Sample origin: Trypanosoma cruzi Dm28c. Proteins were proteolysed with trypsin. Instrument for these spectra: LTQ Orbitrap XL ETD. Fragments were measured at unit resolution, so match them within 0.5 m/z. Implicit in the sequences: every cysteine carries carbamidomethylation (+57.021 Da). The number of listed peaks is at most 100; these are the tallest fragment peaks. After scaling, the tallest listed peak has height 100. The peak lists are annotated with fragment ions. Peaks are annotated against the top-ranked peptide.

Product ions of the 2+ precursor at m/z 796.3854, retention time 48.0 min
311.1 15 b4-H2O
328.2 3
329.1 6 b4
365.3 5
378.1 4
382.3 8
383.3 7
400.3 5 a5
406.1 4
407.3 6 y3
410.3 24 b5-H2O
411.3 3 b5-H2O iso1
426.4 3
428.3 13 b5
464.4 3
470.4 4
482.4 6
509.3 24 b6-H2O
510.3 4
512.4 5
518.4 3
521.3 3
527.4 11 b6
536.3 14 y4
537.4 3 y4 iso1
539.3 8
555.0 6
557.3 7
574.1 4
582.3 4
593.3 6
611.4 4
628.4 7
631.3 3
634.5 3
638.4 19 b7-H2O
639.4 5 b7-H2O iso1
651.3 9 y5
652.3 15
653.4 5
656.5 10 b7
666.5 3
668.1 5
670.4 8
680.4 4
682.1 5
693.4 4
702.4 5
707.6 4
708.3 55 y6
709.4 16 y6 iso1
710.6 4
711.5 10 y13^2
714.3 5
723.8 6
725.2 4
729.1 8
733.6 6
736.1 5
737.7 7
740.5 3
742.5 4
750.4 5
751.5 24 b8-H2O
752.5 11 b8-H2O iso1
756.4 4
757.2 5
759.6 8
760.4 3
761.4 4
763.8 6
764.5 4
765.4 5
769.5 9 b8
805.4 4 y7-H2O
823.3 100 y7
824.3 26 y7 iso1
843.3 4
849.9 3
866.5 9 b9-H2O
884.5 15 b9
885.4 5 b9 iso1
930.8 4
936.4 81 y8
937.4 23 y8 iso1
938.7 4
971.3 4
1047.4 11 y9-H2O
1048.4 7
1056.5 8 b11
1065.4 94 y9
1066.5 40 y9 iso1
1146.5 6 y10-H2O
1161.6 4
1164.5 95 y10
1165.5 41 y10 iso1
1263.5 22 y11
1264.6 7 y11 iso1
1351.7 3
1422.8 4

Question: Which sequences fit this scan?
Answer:
- VAGTVVELDGDEMTR, 99%